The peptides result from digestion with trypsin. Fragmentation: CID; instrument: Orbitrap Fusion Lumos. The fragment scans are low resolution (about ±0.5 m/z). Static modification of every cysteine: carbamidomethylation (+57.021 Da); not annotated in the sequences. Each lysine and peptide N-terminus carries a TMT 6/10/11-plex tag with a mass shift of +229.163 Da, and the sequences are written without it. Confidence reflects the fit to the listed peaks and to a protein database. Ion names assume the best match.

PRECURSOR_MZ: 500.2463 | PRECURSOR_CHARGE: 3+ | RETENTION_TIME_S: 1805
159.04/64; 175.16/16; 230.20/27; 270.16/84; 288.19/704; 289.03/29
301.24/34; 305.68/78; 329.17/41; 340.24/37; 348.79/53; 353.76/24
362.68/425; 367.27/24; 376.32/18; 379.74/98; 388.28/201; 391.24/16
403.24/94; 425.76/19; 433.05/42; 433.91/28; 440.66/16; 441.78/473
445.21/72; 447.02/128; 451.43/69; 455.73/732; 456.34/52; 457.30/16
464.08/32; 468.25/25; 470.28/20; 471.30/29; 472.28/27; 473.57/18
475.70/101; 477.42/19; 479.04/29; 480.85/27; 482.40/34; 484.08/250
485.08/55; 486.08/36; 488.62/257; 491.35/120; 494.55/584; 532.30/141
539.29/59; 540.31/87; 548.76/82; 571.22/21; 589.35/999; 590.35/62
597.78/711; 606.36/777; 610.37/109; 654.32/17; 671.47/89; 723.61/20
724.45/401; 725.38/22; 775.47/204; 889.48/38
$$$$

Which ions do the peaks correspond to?
y1 +R 175.16
y2 +L 288.19
y3 +D 403.24
y4 +E 532.30
y5 +G 589.35
y6 +W 775.47
y6^2 388.28
y7 +N 889.48
y7^2 445.21
y8^2 +A 480.85
b1 +H 367.27
b3 +GD 539.29
b4 +A 610.37
b4^2 305.68
b5 +N 724.45
b5^2 362.68
b6^2 +W 455.73
b7^2 +G 484.08
b8^2 +E 548.76
b9^2 +D 606.36
b5-H2O^2 353.76
b6-H2O^2 447.02
b3^2 or y2-H2O 270.16
b7-H2O^2 or b7-NH3^2 475.70
parent-H2O^3 494.55
immonium W 159.04
y5 13C 590.35
b5 13C 725.38

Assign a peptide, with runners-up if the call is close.
  HGDANWGEDLR (0.99)